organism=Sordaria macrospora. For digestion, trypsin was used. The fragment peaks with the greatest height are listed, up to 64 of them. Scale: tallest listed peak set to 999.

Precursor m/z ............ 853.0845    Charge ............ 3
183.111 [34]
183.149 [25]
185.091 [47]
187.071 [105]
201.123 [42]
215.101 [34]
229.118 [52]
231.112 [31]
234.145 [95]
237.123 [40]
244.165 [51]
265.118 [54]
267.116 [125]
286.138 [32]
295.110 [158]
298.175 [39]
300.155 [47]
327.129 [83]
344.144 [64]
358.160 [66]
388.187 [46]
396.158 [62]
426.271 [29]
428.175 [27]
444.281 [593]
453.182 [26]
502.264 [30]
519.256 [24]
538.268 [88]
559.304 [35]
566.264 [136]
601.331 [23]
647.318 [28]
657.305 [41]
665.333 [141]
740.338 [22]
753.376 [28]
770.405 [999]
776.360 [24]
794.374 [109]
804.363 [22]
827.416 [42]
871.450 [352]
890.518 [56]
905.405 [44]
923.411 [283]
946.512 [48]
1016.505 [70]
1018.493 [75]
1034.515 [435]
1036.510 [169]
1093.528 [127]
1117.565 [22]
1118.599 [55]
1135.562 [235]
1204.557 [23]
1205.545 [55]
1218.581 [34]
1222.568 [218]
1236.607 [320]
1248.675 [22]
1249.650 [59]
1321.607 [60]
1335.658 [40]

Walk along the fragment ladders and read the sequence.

Precursor: m/z 853.0845; charge: 3+; neutral mass: 2556.232 Da.

From the C-terminus, the y series, with water plus one proton (19.018) as its origin:
y2 234.145: +215.127 = a mass that would fit K + S
y4 444.281: +210.136 = a mass that would fit L/I + P
y5 559.304: +115.023 = D
y7 770.405: +211.101 = a mass that would fit N + P
y8 871.450: +101.045 = T
y9 1034.515: +163.065 = Y
y10 1135.562: +101.047 = T
y11 1236.607: +101.045 = T
Gap from the last y ion to MH+: 1320.63 = a gap, not read here

b series from the N-terminal end, starting value H+ (1.007):
b2 295.110: +294.103 = a mass that would fit F + M(+15.99), or M + Y
b3 396.158: +101.048 = T
b4 453.182: +57.024 = G
b5 566.264: +113.082 = L/I
b6 665.333: +99.069 = V
b7 794.374: +129.041 = E
b8 923.411: +129.037 = E
b9 1036.510: +113.099 = L/I
b10 1093.528: +57.018 = G
b11 1222.568: +129.040 = E

Between the cleavages of b 1222.568 and y 1236.607, by the precursor mass: 99.07 = V

That gives [294.103]TGLVEELGEVTTYT[211.101]D[210.136][215.127]; these steps do not settle the rest. Read L as L or I.

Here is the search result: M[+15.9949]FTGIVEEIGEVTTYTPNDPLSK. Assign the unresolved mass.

M[+15.9949]F accounts for the 294.103 gap (calc. 294.104).
PN accounts for the 211.101 gap (calc. 211.096).
PL accounts for the 210.136 gap (calc. 210.137).
SK accounts for the 215.127 gap (calc. 215.127).
Calculated mass 2556.231 Da; observed 2556.232 Da.

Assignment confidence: 0.99
Annotation: 234.145 y2; 444.281 y4; 559.304 y5; 770.405 y7; 871.450 y8; 1034.515 y9; 1135.562 y10; 1236.607 y11; 295.110 b2; 396.158 b3; 453.182 b4; 566.264 b5; 665.333 b6; 794.374 b7; 923.411 b8; 1036.510 b9; 1093.528 b10; 1222.568 b11; 426.271 y4-H2O; 753.376 y7-NH3; 1016.505 y9-H2O; 231.112 b2-CH4SO; 502.264 b5-CH4SO; 601.331 b6-CH4SO; 647.318 b6-H2O; 776.360 b7-H2O; 905.405 b8-H2O; 1018.493 b9-H2O; 1204.557 b11-H2O; 267.116 a2; 538.268 a5; 183.111 int(VT-H2O); 187.071 int(GE); 201.123 int(VT); 229.118 int(VE); 237.123 int(TY-CO); 265.118 int(TY); 286.138 int(GEV); 298.175 int(PLS); 300.155 int(EIG); 327.129 int(PND); 358.160 int(VEE); 428.175 int(TPND)